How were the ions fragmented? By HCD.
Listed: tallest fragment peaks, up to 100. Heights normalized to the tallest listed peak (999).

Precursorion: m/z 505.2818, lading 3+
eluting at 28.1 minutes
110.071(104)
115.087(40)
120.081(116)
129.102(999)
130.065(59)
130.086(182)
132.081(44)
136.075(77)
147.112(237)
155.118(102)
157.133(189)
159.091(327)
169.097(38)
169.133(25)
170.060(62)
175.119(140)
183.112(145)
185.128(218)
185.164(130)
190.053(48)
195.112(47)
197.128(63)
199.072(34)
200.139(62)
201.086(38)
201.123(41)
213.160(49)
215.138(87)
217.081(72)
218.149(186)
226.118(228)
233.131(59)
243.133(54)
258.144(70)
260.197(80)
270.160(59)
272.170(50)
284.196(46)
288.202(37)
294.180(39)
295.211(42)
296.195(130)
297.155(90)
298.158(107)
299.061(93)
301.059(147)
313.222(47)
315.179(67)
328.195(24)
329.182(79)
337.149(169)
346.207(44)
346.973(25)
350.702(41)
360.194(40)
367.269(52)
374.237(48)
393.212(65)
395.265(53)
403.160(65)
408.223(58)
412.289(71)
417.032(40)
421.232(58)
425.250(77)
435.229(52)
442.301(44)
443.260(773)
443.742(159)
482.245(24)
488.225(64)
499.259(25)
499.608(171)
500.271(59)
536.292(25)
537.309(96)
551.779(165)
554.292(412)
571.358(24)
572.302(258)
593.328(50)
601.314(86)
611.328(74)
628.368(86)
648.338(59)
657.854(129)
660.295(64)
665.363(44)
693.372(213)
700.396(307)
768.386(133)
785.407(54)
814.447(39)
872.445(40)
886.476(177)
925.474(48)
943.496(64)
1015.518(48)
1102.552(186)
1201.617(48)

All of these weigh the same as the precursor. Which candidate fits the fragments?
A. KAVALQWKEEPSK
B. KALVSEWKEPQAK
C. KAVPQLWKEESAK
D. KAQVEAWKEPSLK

The answer is KALVSEWKEPQAK, option B.

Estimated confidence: 99%
Matched peaks: y1-H2O = 129.102; y1-NH3 = 130.086; y1 = 147.112; AL-CO internal = 157.133; imm(W) = 159.091; b2-NH3 = 183.112; AL internal = 185.128; LV-CO internal = 185.164; SE-H2O internal = 199.072; b2 = 200.139; y2-NH3 = 201.123; LV internal = 213.160; SE internal = 217.081; y2 = 218.149; PQ internal = 226.118; KE internal = 258.144; ALV internal = 284.196; b3-H2O = 295.211; b3-NH3 = 296.195; PQA internal = 297.155; b3 = 313.222; WK internal = 315.179; y3-H2O = 328.195; y3-NH3 = 329.182; y3 = 346.207; y6(2+) = 350.702; b4-NH3 = 395.265; SEW internal = 403.160; b4 = 412.289; y4-H2O = 425.250; y7-NH3(2+) = 435.229; y4 = 443.260; y7(2+) = 443.742; y8-H2O(2+) = 499.259; prec-NH3(3+) = 499.608; b9(2+) = 536.292; y9(2+) = 551.779; y5-H2O = 554.292; y5 = 572.302; y10(2+) = 601.314; b6 = 628.368; y11(2+) = 657.854; y12(2+) = 693.372; y6 = 700.396; b7 = 814.447; y7 = 886.476; y8 = 1015.518; y9 = 1102.552; y10 = 1201.617